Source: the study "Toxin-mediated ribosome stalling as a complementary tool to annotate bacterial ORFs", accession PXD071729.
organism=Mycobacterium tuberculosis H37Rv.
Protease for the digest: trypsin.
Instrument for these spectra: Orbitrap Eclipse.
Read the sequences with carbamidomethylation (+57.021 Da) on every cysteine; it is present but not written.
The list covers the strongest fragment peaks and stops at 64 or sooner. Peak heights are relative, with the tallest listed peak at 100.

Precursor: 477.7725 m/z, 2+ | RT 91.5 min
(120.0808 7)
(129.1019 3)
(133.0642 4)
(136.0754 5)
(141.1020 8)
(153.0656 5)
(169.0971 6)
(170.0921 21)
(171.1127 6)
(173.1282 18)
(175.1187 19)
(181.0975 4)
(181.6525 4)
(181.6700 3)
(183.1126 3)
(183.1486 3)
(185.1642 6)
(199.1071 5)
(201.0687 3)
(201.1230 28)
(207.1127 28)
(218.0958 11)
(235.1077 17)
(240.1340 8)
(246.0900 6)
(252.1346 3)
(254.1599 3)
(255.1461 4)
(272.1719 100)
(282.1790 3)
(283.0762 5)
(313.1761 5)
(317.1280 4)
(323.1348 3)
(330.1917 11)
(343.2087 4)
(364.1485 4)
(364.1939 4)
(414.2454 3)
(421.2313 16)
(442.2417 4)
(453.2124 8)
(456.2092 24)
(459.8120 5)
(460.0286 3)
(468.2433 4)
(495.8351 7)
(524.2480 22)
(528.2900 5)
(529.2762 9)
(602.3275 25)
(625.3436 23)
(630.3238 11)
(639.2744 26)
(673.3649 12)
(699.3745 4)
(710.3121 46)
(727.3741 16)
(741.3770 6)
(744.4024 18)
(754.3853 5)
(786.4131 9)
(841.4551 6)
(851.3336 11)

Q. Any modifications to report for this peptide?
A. Modifications to report: none.

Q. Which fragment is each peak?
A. y(1) +R at 175.12, y(5) at 602.33, y(6) +A at 673.36, y(7) +A at 744.40, y(8) +P at 841.46, y(8)^2 at 421.23, b(3) +LPA at 282.18, y(7)-NH3 at 727.37, y(7)-NH3^2 at 364.19, a(2) at 183.15

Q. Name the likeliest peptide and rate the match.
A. LPAAPQTTR
Confidence: confident
Further peaks fit a co-eluting peptide: SLEPNAAPR (2+, m/z 477.75): b(2) at 201.12, y(2) at 272.17, y(3) at 343.21, y(4) at 414.25, y(5) at 528.29, y(6) at 625.34, y(7) at 754.39